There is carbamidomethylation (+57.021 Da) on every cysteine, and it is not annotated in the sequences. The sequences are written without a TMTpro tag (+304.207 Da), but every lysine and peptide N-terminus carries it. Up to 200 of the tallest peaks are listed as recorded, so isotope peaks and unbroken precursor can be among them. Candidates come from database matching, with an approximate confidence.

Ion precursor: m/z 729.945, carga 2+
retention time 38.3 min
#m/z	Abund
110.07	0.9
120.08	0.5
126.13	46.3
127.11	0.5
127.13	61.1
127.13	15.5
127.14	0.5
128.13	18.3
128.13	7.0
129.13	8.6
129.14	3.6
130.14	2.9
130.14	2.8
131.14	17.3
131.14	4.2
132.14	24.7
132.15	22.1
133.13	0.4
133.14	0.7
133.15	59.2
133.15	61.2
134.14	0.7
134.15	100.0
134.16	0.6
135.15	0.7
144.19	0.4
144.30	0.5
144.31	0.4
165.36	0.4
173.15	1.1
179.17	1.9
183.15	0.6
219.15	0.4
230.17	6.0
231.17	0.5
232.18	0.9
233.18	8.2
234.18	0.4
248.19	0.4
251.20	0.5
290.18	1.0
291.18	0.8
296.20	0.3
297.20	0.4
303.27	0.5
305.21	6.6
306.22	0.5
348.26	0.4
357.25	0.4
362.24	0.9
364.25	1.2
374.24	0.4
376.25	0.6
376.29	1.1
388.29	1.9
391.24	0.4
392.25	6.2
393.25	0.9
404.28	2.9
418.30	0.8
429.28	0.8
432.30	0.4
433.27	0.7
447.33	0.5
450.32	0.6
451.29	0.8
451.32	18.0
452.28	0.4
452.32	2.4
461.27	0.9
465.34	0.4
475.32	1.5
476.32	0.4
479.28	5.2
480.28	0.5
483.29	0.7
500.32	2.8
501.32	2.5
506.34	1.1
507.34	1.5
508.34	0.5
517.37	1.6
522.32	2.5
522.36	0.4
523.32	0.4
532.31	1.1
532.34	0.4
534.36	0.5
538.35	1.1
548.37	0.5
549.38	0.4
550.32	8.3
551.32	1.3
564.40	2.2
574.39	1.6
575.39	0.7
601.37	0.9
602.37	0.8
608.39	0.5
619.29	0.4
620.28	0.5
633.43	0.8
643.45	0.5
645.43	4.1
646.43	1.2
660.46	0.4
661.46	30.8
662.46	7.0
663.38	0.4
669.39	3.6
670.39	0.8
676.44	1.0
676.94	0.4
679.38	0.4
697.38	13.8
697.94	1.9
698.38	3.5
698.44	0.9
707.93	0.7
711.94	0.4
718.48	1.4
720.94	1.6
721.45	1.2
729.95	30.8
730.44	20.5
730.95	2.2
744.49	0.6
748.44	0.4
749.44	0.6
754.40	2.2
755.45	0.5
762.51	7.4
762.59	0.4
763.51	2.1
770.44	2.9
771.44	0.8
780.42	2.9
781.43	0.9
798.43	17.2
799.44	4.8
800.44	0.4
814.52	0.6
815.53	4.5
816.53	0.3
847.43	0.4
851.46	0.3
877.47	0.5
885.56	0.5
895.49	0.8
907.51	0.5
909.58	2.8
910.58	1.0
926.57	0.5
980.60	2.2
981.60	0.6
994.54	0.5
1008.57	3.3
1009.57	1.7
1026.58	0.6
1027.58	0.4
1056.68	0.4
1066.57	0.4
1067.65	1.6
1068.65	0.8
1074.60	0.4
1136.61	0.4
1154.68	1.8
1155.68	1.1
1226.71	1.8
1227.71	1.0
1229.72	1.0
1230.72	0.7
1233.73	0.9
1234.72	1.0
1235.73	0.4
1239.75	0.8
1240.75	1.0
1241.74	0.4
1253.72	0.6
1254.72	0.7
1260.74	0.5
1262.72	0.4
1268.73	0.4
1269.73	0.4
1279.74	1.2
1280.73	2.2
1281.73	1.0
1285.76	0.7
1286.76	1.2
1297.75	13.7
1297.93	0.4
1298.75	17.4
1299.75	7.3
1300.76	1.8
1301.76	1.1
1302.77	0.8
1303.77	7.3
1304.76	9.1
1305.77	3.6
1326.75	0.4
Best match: SSAFTPLK (confident)
Modified residues: only the fixed ones
Theoretical neutral mass: 1457.8739 Da
Explained intensity: 79%
Specificity: one end was not made by the enzyme
Order not shown by the fragments: none
Peak identities:
ion	m/z
F immonium	120.08
reporter ion	126.13
reporter ion	127.13
reporter ion	127.13
reporter ion	127.14
reporter ion	128.13
reporter ion	128.13
reporter ion	129.13
reporter ion	129.14
reporter ion	130.14
reporter ion	130.14
reporter ion	131.14
reporter ion	131.14
reporter ion	132.14
reporter ion	132.15
reporter ion	133.14
reporter ion	133.15
reporter ion	133.15
reporter ion	134.15
reporter ion	134.16
reporter ion	135.15
tag ion	305.21
tag ion 13C	306.22
a1	364.25
b1	392.25
b1 13C	393.25
a2	451.29
y1	451.32
y1 13C	452.32
b2-H2O	461.27
b2	479.28
b2 13C	480.28
a3	522.32
a3 13C	523.32
b3-H2O	532.31
b3	550.32
b3 13C	551.32
y2	564.40
y3-H2O	643.45
y3	661.46
y3 13C	662.46
a4	669.39
a4 13C	670.39
b4-H2O	679.38
b4	697.38
b4 13C	698.38
prec-H2O^2+	720.94
prec-H2O^2+ 13C	721.45
prec^2+	729.95
prec^2+ 13C	730.44
prec^2+ 13C2	730.95
y4-H2O	744.49
y4	762.51
y4 13C	763.51
a5	770.44
a5 13C	771.44
b5-H2O	780.42
b5-H2O 13C	781.43
b5	798.43
b5 13C	799.44
b5 13C2	800.44
b6-H2O	877.47
b6	895.49
y5	909.58
y5 13C	910.58
b7	1008.57
b7 13C	1009.57
y7	1067.65
y7 13C	1068.65

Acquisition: Source species: Homo sapiens. Recorded for this sample: material: cells; health: childhood B cell precursor acute lymphoblastic leukemia; extract: soluble protein after heat treatment; fraction: 57. Protein cleavage by trypsin. Recorded with HCD fragmentation (instrument: Q Exactive HF).